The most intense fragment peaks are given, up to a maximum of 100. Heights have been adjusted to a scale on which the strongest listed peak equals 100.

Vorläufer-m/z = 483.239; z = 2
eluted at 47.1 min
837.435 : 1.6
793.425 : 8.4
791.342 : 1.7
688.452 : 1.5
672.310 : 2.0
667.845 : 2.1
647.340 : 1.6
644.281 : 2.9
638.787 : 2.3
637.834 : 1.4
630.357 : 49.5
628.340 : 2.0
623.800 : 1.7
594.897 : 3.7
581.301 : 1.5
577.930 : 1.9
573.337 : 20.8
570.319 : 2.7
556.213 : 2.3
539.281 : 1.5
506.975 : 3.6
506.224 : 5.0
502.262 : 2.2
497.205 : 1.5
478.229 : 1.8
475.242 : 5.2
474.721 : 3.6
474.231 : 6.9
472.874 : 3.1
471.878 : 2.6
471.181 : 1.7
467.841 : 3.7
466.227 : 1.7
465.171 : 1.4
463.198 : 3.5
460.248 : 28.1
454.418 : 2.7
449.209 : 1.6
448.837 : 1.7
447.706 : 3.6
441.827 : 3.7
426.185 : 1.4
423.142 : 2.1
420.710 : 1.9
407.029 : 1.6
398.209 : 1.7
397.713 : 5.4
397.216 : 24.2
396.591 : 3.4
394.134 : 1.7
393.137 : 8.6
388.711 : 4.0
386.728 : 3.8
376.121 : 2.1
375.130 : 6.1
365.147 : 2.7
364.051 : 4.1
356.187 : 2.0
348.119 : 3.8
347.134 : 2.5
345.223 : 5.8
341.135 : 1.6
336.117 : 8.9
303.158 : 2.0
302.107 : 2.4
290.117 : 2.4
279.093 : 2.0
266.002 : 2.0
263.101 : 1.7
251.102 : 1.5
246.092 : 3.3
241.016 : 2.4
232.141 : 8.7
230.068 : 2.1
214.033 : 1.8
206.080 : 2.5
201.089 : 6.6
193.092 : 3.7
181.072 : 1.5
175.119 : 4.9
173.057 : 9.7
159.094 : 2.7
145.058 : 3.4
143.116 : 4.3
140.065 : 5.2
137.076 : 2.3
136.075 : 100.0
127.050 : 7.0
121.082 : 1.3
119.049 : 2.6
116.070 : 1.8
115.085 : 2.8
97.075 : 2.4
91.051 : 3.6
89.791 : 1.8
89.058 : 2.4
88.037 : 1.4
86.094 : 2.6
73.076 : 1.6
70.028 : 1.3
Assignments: 175.119: y1+, 232.141: y2+, 345.223: y3+, 460.248: y4+, 573.337: y5+, 630.357: y6+, 793.425: y7+, 397.216: y7++, 173.057: b2+, 336.117: b3+, 393.137: b4+, 506.224: b5+, 791.342: b8+, 375.130: b4-H2O+, 365.147: a4+, 478.229: a5+, 474.231: prec-H2O++, 474.721: prec-NH3++, 86.094: immonium L/I, 136.075: immonium Y
Match: GDYGLDLGR
Posterior probability: 99%
PTMs: none | Molecular formula: C41H64N12O15 | Theoretical neutral mass: 964.4614 Da | Matched intensity: 60% | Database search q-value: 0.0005 | Protein: Nucleoside diphosphate kinase (ndk, I3R868) | Taxon: Haloferax mediterranei | Measured neutral mass: 964.463 Da | Residues whose order the peaks leave open: G1-D2

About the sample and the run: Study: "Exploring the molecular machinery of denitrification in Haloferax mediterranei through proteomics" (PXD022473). Organism(s): Haloferax mediterranei ATCC 33500. Experimental condition: strain: R-4 (ATCC 33500); material: membrane fraction (detergent micelles); genotype: wild type; treatment: anaerobic with 50 mM nitrate (denitrifying); time: 6 days anaerobic incubation; medium: 20% salt water with 0.5% yeast extract; extract: Triton X-100 solubilised membrane proteins; method: reversed-phase peptide LC, positive ESI QTOF, Auto MS/MS. Proteins were cut into peptides with trypsin. Fragment ions were generated by CID.